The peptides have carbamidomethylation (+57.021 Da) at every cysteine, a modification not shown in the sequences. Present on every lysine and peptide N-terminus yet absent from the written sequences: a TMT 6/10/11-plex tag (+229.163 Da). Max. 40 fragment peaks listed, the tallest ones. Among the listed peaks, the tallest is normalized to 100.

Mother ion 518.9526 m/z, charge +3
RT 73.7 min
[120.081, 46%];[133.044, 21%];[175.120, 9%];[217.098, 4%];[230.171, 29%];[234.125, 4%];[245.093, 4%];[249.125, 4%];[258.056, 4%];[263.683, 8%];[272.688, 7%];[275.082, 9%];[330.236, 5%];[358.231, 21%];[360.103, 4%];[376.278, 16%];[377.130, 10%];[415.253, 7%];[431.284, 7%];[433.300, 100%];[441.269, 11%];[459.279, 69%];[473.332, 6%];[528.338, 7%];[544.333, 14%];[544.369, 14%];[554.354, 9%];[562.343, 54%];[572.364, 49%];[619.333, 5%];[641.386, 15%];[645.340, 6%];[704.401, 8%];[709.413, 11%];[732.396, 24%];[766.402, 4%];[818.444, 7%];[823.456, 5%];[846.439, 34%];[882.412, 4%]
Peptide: QTICNFEGK [confident, 99%]
Modifications: only the fixed ones | Error: +5.3 ppm | Matched intensity: 84% | Bonds covered: 8 of 8 | Protein: Isocitrate dehydrogenase [NADP] (Dhaf_1523, B8FP50) | Location: 166-174 | Precursor neutral mass: 1553.836 Da | Stretches of unproven order: none
Explained peaks:
[120.081, 46%] <immonium F>;[133.044, 21%] <immonium C(cam)>;[175.120, 9%] <?>;[217.098, 4%] <?>;[230.171, 29%] <whole tag>;[234.125, 4%] <?>;[245.093, 4%] <?>;[249.125, 4%] <?>;[258.056, 4%] <?>;[263.683, 8%] <?>;[272.688, 7%] <?>;[275.082, 9%] <int(CN)>;[330.236, 5%] <a1>;[358.231, 21%] <b1>;[360.103, 4%] <?>;[376.278, 16%] <y1>;[377.130, 10%] <?>;[415.253, 7%] <?>;[431.284, 7%] <a2>;[433.300, 100%] <y2>;[441.269, 11%] <b2-H2O>;[459.279, 69%] <b2>;[473.332, 6%] <?>;[528.338, 7%] <?>;[544.333, 14%] <y3-H2O>;[544.369, 14%] <a3>;[554.354, 9%] <b3-H2O>;[562.343, 54%] <y3>;[572.364, 49%] <b3>;[619.333, 5%] <?>;[641.386, 15%] <?>;[645.340, 6%] <?>;[704.401, 8%] <a4>;[709.413, 11%] <y4>;[732.396, 24%] <b4>;[766.402, 4%] <?>;[818.444, 7%] <a5>;[823.456, 5%] <y5>;[846.439, 34%] <b5>;[882.412, 4%] <?>

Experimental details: Sample source (organism): Desulfitobacterium hafniense DCB-2. Sample details: strain: DCB-2; material: cells; extract: OFF-Gel peptide fraction; fraction: 06. The protease here was trypsin. Instrument: Orbitrap Fusion Lumos (fragmentation by HCD).